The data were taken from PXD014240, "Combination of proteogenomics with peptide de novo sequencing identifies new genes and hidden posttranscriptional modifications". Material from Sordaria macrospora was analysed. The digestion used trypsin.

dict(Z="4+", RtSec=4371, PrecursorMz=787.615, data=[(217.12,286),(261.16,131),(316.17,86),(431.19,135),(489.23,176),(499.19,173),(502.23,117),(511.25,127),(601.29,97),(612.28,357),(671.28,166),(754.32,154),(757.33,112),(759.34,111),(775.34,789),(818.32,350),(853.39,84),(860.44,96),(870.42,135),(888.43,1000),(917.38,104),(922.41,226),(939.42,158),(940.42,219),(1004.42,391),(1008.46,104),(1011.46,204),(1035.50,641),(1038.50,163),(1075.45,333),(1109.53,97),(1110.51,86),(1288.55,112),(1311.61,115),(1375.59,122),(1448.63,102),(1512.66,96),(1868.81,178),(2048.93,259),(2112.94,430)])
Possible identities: {"TMHELYLFPFADAVHSNVASVM[Oxidation]C[Carbamidomethyl]SYNK": 0.99}
Modified residues: oxidation on M22 and carbamidomethylation on C23 | Calculated monoisotopic mass: 3146.4300 Da | Share of listed intensity explained: 79% | Bonds covered: 17 of 26 | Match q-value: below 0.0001 | From protein: Beta-glucosidase cel3A (SMACR_05638, A0A8S8ZIP8) | Position in protein: 205-231 | Protein's organism: Sordaria macrospora
Assigned peaks:
- 261.16: y2
- 316.17: internal PFA
- 431.19: internal PFAD
- 499.19: b4
- 502.23: internal PFADA
- 511.25: y4
- 601.29: internal PFADAV
- 612.28: b5
- 671.28: y5
- 754.32: y6-CH4SO
- 757.33: b6-H2O
- 775.34: b6
- 818.32: y6
- 853.39: y7-CH4SO
- 860.44: a7
- 870.42: b7-H2O
- 888.43: b7
- 917.38: y7
- 940.42: y8-CH4SO
- 1004.42: y8
- 1008.46: y18(2+)
- 1035.50: b8
- 1075.45: y9
- 1288.55: y11
- 1311.61: y12-CH4SO
- 1375.59: y12
- 1512.66: y13
- 1868.81: y17
- 2112.94: y19